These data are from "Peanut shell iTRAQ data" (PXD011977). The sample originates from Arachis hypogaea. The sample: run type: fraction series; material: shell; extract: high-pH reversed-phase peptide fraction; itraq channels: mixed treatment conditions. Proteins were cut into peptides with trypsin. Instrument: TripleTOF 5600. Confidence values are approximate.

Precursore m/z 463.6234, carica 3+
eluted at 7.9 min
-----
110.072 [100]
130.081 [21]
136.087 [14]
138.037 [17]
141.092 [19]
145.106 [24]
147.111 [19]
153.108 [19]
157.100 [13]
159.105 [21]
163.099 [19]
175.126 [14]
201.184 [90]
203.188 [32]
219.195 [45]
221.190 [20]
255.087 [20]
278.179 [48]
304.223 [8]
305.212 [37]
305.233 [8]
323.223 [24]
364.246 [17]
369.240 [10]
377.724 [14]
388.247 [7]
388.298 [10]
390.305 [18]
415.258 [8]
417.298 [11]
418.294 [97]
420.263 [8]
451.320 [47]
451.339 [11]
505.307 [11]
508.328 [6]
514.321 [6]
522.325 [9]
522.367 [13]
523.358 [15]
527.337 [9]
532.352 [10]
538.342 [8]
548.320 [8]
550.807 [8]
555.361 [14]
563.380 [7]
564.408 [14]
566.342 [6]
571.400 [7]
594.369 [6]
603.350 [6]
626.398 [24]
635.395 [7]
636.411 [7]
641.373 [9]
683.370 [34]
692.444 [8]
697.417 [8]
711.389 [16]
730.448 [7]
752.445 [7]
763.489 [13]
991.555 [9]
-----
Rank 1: [iTRAQ8plex]-IHAAGIAK[iTRAQ8plex] (fairly high)
Chemical formula: C49[13C]14H109N17[15N]2O15; Calculated monoisotopic mass: 1387.8761 Da; Matched intensity: 36%; Bond coverage: 6 of 7; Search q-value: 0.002; Order not fixed by the main ion series: I6-A7
Identified fragments: [(451.32, "y1"), (692.44, "y4"), (763.49, "y5"), (418.29, "b1"), (555.36, "b2"), (278.18, "b2^2"), (626.40, "b3"), (697.42, "b4"), (377.72, "b5^2"), (390.31, "a1"), (110.07, "immonium H"), (305.21, "cleaved tag")]